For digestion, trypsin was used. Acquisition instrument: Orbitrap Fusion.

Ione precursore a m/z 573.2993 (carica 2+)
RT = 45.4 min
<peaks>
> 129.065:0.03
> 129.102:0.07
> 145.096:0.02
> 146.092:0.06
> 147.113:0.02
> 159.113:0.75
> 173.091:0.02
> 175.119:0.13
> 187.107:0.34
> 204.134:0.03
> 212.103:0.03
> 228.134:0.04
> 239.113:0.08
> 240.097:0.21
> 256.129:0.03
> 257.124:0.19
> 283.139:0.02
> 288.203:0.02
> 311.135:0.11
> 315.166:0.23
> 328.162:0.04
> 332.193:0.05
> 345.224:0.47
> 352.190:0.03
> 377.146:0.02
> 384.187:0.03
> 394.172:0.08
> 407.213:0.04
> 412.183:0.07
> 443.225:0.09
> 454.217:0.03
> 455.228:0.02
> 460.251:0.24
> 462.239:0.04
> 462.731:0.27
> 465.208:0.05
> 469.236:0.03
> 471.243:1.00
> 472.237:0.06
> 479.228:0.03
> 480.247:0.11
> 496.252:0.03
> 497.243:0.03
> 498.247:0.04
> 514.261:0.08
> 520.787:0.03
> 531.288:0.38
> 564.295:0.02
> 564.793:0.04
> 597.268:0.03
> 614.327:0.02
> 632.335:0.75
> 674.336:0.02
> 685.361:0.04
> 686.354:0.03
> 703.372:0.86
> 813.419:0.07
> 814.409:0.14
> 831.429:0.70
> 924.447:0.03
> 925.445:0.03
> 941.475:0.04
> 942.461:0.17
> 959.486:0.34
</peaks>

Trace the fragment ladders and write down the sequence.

Given a precursor m/z of 573.2993 and a charge of 2+, the neutral mass equals 1144.584 Da.

Reading from the C-terminal end, the y series starts at water plus a proton (19.018):
y1 175.119: +156.101 = R
y2 288.203: +113.084 = L/I
y3 345.224: +57.021 = G
y4 460.251: +115.027 = D
y5 531.288: +71.037 = A
y6 632.335: +101.047 = T
y7 703.372: +71.037 = A
y8 831.429: +128.057 = Q
y9 959.486: +128.057 = Q
MH+ - last y ion: 186.11 = perhaps S + V (order unknown)

b ladder, read from the N-terminal end, beginning with a proton (1.007):
b2 187.107: +186.100 = perhaps S + V (order unknown)
b3 315.166: +128.059 = Q
b4 443.225: +128.059 = Q
b5 514.261: +71.036 = A

Reading, N- to C-terminus: (186.100 Da)QQATADGLR (unresolved stretches are given as masses). L stands for leucine or isoleucine, which have the same mass.

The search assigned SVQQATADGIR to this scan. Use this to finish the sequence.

186.100 = SV (calculated 186.100)
Whole peptide: calculated 1144.584 Da, measured 1144.584.

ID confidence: 0.99
Interpreted peaks:
- 175.119: y1
- 288.203: y2
- 345.224: y3
- 460.251: y4
- 531.288: y5
- 632.335: y6
- 703.372: y7
- 352.190: y7 2+
- 831.429: y8
- 959.486: y9
- 480.247: y9 2+
- 187.107: b2
- 315.166: b3
- 443.225: b4
- 514.261: b5
- 614.327: y6-H2O
- 685.361: y7-H2O
- 813.419: y8-H2O
- 814.409: y8-NH3
- 407.213: y8-H2O 2+
- 941.475: y9-H2O
- 942.461: y9-NH3
- 471.243: y9-H2O 2+
- 496.252: b5-H2O
- 159.113: a2
- 564.295: precursor-H2O 2+
- 145.096: int AT-CO
- 173.091: int AT
- 228.134: int VQ
- 257.124: int QQ
- 328.162: int QQA